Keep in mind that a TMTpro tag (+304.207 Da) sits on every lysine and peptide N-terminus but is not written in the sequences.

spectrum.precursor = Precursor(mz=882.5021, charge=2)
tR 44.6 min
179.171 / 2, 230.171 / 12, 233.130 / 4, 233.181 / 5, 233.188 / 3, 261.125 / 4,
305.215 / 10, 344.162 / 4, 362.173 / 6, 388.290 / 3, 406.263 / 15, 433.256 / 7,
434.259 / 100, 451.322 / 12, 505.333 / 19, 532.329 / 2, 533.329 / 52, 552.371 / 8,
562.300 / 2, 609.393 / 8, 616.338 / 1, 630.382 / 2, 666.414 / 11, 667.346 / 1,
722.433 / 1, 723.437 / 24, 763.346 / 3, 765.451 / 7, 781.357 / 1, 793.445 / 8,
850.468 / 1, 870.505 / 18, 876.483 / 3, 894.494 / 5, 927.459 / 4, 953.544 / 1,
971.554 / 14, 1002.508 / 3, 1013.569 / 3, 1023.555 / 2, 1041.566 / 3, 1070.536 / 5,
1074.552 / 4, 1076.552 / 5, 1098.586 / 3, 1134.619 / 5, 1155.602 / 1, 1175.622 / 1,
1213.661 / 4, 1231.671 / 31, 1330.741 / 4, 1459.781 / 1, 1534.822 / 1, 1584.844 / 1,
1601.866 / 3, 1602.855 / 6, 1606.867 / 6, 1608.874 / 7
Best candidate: EVPYTFGGGTK
Chance of being right: 99%
Not ruled out: none
Mods: only the fixed ones | Chemical formula: C69[13C]14H128N14[15N]4O23 | Theoretical neutral mass: 1762.9751 Da | Share of listed intensity explained: 81% | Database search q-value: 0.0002
Fragment annotation: [(451.32, "y1+"), (552.37, "y2+"), (609.39, "y3+"), (666.41, "y4+"), (723.44, "y5+"), (870.51, "y6+"), (971.55, "y7+"), (1134.62, "y8+"), (1231.67, "y9+"), (616.34, "y9++"), (1330.74, "y10+"), (434.26, "b1+"), (533.33, "b2+"), (630.38, "b3+"), (793.45, "b4+"), (894.49, "b5+"), (1041.57, "b6+"), (1098.59, "b7+"), (1155.60, "b8+"), (953.54, "y7-H2O+"), (1213.66, "y9-H2O+"), (876.48, "b5-H2O+"), (1023.56, "b6-H2O+"), (406.26, "a1+"), (505.33, "a2+"), (765.45, "a4+"), (1013.57, "a6+"), (233.13, "int PY-CO"), (261.13, "int PY"), (344.16, "int PYT-H2O"), (362.17, "int PYT"), (305.22, "intact tag")]

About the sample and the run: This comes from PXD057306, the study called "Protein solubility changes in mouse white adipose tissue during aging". The sample was sourced from Mus musculus. Enzyme: trypsin. MS/MS on Q Exactive HF, fragmentation by HCD.